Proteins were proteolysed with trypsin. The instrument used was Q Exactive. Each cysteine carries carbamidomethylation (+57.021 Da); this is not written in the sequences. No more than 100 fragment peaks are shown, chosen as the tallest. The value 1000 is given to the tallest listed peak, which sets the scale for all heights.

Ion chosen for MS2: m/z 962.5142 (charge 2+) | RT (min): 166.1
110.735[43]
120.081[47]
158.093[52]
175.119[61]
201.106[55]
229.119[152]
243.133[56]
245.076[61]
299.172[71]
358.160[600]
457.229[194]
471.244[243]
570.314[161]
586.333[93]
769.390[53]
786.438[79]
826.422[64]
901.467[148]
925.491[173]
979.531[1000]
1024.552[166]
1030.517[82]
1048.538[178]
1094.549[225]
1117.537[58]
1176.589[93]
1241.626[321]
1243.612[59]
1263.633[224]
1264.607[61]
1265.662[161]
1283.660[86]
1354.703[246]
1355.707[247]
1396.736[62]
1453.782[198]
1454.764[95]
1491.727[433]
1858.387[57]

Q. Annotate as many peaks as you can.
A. 175.12 -> y1 +R; 769.39 -> y6; 979.53 -> y8 +PL; 1094.55 -> y9 +D; 1241.63 -> y10 +F; 1354.70 -> y11 +I; 1453.78 -> y12 +V; 229.12 -> b2 +LD; 358.16 -> b3 +E; 471.24 -> b4 +I; 570.31 -> b5 +V; 158.09 -> y1-NH3; 243.13 -> internal EI; 245.08 -> internal DE; 457.23 -> internal DEIV; 120.08 -> imm(F); 1355.71 -> y11 iso1

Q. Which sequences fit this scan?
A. LDEIVIFDPLSHEQLR - 99%